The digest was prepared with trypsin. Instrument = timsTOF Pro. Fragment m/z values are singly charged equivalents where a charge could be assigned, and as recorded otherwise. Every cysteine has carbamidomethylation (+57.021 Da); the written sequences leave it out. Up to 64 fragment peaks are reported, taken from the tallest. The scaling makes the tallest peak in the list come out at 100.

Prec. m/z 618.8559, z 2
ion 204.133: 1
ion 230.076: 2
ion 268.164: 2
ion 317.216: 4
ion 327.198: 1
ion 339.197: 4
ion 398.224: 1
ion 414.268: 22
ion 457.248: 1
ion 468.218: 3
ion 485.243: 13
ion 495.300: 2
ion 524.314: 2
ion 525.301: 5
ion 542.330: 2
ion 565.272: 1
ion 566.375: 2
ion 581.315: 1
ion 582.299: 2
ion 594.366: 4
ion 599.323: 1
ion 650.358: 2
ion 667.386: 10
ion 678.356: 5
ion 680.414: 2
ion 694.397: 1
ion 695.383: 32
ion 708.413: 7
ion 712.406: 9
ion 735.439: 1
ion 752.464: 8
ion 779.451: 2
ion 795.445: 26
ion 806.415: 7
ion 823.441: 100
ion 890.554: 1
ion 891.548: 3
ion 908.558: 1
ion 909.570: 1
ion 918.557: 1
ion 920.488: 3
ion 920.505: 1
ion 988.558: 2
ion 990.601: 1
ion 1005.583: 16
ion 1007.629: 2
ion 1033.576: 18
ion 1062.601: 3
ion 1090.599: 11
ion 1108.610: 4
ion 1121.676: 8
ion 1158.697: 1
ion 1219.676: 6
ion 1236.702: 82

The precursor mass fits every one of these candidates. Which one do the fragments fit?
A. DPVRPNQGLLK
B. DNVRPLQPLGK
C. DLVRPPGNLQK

DNVRPLQPLGK, labeled B.

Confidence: confident
Peaks accounted for: 204.133 [y2] | 317.216 [y3] | 414.268 [y4] | 542.330 [y5] | 752.464 [y7] | 908.558 [y8] | 1007.629 [y9] | 1121.676 [y10] | 230.076 [b2] | 485.243 [b4] | 582.299 [b5] | 695.383 [b6] | 823.441 [b7] | 920.488 [b8] | 1033.576 [b9] | 1090.599 [b10] | 525.301 [y5-NH3] | 735.439 [y7-NH3] | 891.548 [y8-NH3] | 990.601 [y9-NH3] | 468.218 [b4-NH3] | 565.272 [b5-NH3] | 678.356 [b6-NH3] | 806.415 [b7-NH3] | 457.248 [a4] | 667.386 [a6] | 795.445 [a7] | 1005.583 [a9] | 1062.601 [a10] | 1236.702 [precursor] | 268.164 [int PLG] | 495.300 [int RPLQ]